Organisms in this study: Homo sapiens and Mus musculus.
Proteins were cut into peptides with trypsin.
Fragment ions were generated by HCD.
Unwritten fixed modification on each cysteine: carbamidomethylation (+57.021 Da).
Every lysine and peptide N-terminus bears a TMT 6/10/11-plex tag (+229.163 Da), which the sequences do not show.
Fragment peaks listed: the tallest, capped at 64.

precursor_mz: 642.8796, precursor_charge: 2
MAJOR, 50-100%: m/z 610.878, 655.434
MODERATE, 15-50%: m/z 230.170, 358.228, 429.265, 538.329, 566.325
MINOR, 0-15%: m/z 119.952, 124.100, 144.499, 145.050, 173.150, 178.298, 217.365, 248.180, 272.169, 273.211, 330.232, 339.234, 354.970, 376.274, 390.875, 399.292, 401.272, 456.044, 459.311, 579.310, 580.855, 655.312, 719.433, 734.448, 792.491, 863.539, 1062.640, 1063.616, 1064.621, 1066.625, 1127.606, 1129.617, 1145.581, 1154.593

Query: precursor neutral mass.
1283.745 Da, i.e. (m/z − 1.00728) × 2.

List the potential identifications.
#1 QAHPVM(+15.99)K, probability 90%

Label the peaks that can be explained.
376.27: y1; 719.43: y4; 358.23: b1; 429.27: b2; 566.33: b3; 459.31: y2-CH4SO; 655.43: y4-CH4SO; 792.49: y5-CH4SO; 330.23: a1; 401.27: a2; 538.33: a3; 610.88: parent-CH4SO^2; 230.17: tag ion

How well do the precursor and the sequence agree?
+1.6 ppm, based on a calculated m/z of 642.8786.

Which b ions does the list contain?
b1, b2 and b3.

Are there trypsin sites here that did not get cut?
Missed cleavages: none.